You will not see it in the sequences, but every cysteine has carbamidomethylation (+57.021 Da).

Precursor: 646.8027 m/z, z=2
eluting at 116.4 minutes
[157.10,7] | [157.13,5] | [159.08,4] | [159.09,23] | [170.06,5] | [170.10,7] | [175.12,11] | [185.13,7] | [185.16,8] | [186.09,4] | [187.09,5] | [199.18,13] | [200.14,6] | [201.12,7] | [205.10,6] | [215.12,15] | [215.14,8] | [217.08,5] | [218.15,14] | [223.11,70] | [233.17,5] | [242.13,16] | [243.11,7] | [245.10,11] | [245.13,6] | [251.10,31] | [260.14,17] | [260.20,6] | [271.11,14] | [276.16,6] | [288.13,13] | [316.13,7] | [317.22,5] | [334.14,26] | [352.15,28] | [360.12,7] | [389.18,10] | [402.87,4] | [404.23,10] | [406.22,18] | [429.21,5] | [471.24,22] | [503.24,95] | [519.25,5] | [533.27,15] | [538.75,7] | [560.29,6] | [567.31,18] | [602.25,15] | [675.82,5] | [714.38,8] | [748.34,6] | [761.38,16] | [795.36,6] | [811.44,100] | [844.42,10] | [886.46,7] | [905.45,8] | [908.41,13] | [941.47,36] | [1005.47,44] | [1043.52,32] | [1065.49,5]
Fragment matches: y2 218.15 | y3 404.23 | y4 533.27 | y6 761.38 | y7 908.41 | y8 1005.47 | y8++ 503.24 | b2 288.13 | y2-H2O 200.14 | y2-NH3 201.12 | y7-CH4SO 844.42 | y8-CH4SO 941.47 | y8-CH4SO++ 471.24 | a2 260.14 | internal-PM(+15.99)D 360.12 | internal-IEW 429.21 | internal-PM(+15.99)DIE 602.25 | Imm-W 159.09
Best match: WTPM(+15.99)DIEWAK
Confidence: very high, 99%
Lower-ranked matches: n/a
Chemical formula: C60H85N13O17S; Explained intensity: 38%; Backbone bonds with an ion: 6 of 9; Protein's organism: Aquifex aeolicus; Neutral mass: 1291.591 Da
Likely also present: SYTMPFYSGIK, 2+, precursor 647.31. Ions: b2 251.10 | y2 260.20 | y3 317.22 | b3 352.15 | y5 567.31 | y6 714.38 | y7 811.44 | y9 1043.52

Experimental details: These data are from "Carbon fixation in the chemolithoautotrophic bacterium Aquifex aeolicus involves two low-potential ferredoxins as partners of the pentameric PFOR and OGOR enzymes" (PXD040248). Organism: Aquifex aeolicus. Recorded for this sample: strain: VF5; material: cells; medium: SME mineral medium with thiosulfate under H2/CO2; time: late exponential phase; extract: total protein extract (5% SDS), S-Trap digestion. The proteins had been digested by trypsin. Fragmentation: HCD; instrument: Q Exactive.